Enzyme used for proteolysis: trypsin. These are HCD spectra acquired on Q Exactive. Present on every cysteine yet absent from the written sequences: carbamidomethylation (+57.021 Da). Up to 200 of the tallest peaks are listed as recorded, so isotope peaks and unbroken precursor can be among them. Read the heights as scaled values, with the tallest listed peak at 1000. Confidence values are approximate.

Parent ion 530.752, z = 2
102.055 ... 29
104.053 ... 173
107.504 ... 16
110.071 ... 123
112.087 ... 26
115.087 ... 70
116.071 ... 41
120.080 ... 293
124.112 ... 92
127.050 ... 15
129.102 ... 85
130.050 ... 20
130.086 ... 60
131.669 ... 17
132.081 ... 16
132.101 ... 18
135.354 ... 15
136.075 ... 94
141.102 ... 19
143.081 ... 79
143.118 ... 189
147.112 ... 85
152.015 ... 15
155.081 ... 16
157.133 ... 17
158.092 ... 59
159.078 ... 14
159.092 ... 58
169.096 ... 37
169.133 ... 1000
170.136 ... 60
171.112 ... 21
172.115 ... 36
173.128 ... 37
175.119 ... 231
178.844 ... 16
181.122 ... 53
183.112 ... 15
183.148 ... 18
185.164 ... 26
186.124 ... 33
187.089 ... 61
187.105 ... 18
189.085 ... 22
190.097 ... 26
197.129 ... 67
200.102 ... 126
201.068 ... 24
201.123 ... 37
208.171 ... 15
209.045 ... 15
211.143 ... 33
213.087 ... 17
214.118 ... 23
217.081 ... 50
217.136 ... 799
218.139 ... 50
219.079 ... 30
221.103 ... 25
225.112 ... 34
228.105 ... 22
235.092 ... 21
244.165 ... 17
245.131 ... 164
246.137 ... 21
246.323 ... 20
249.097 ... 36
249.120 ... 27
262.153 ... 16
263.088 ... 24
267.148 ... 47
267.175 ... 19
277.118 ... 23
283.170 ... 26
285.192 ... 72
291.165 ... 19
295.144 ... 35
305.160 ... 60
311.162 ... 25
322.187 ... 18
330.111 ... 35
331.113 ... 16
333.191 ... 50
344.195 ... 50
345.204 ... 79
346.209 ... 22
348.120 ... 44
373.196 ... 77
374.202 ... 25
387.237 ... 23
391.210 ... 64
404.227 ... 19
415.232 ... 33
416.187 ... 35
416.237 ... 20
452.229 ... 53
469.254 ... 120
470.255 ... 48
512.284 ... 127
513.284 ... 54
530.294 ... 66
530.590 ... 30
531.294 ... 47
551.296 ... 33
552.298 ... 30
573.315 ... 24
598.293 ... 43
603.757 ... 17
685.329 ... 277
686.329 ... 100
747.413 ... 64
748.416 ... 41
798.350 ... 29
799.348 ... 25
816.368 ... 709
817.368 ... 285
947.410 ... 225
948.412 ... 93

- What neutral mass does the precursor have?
  1059.489 Da, where the mass equals 2 times (m/z − 1.00728).

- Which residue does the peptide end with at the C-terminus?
  Arginine, written R.

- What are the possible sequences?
  * IMMSEFFR - 99%

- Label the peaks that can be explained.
  102.055 = E immonium | 104.053 = M immonium | 112.087 = R-17 immonium | 120.080 = F immonium | 158.092 = y1-17 | 175.119 = y1 | 189.085 = SE-28 internal | 201.068 = MS-18 internal | 217.081 = SE internal | 217.136 = a2 | 218.139 = a2 13C | 219.079 = MS internal | 235.092 = MM-28 internal | 245.131 = b2 | 246.137 = b2 13C | 249.120 = EF-28 internal | 263.088 = MM internal | 267.148 = FF-28 internal | 277.118 = EF internal | 295.144 = FF internal | 305.160 = y2-17 | 322.187 = y2 | 330.111 = MSE-18 internal | 331.113 = MSE-18 internal 13C | 348.120 = MSE internal | 452.229 = y3-17 | 469.254 = y3 | 470.255 = y3 13C | 598.293 = y4 | 685.329 = y5 | 686.329 = y5 13C | 816.368 = y6 | 817.368 = y6 13C | 947.410 = y7 | 948.412 = y7 13C

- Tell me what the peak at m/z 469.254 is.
  m/z 469.254 = y3; the last 3 residues (FFR), charge 1+.

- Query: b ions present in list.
  b2.

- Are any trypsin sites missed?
  Zero missed sites.